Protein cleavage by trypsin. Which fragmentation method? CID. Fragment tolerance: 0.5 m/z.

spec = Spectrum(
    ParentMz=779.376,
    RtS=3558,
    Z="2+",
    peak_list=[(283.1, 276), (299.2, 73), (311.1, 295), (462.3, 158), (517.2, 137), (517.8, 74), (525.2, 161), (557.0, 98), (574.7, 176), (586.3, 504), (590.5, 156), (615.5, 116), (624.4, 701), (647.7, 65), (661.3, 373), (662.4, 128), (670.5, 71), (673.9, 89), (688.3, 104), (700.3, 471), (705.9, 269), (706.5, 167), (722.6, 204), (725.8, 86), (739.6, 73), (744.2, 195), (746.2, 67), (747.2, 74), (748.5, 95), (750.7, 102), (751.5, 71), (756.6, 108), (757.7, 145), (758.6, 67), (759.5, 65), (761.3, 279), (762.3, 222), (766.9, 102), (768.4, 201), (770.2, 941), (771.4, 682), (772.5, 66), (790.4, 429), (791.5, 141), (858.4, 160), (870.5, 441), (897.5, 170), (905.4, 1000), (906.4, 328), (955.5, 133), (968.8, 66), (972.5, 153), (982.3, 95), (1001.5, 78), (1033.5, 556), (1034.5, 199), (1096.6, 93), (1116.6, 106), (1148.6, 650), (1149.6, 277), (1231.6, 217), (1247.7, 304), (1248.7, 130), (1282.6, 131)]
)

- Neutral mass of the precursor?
  The m/z less the proton mass (1.00728), all multiplied by 2, is 1556.737 Da.

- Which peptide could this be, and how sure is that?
  FYVDKDEAQWTR - 90%

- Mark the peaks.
  a2: 283.1
b2: 311.1
y3: 462.3
y8²⁺: 517.2
b4: 525.2
y9²⁺: 574.7
y10²⁺: 624.4
y5: 661.3
y5 iso1: 662.4
y11²⁺: 705.9
b6: 768.4
prec-H2O²⁺: 770.2
y6: 790.4
y6 iso1: 791.5
b7: 897.5
y7: 905.4
y7 iso1: 906.4
y8: 1033.5
y8 iso1: 1034.5
b9: 1096.6
y9: 1148.6
y9 iso1: 1149.6
y10: 1247.7
y10 iso1: 1248.7
b10: 1282.6

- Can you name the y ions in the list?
  y3, y5, y6, y7, y8, y9, y10 and y11.

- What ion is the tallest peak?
  m/z 905.4 is y7: the last 7 residues (DEAQWTR), charge 1+.